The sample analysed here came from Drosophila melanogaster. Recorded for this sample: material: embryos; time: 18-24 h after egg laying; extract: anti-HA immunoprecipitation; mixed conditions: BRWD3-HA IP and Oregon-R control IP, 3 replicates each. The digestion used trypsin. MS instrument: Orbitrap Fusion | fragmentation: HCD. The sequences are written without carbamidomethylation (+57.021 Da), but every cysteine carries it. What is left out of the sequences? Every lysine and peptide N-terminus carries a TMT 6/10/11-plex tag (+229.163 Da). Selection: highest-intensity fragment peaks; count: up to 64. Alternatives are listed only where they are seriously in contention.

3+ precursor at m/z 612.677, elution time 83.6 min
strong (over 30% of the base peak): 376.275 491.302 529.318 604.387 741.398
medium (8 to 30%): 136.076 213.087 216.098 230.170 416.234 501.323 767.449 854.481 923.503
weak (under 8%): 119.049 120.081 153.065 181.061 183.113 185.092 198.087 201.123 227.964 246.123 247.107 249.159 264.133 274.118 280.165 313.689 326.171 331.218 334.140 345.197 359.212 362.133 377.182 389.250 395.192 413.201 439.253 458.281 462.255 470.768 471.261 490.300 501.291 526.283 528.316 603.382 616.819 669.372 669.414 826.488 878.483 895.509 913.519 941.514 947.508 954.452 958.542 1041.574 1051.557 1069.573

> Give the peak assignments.
136.076 imm(Y), 183.113 internal LS-H2O, 185.092 internal PD-CO, 198.087 internal SQ-H2O, 201.123 internal LS, 213.087 internal PD, 216.098 internal SQ, 230.170 tag ion, 326.171 internal LPD, 331.218 a1, 359.212 b1, 376.275 y1, 413.201 internal PDLS, 416.234 b2, 439.253 y5-H2O++, 491.302 y2, 501.323 a3, 529.318 b3, 604.387 y3, 741.398 b5, 767.449 y4, 826.488 a6, 854.481 b6, 878.483 y5-NH3, 895.509 y5, 913.519 a7, 923.503 b7-H2O, 941.514 b7, 1041.574 a8, 1051.557 b8-H2O, 1069.573 b8

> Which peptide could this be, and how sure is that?
EGLPDLSQYLDK, 0.99

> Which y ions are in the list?
y1, y2, y3, y4 and y5.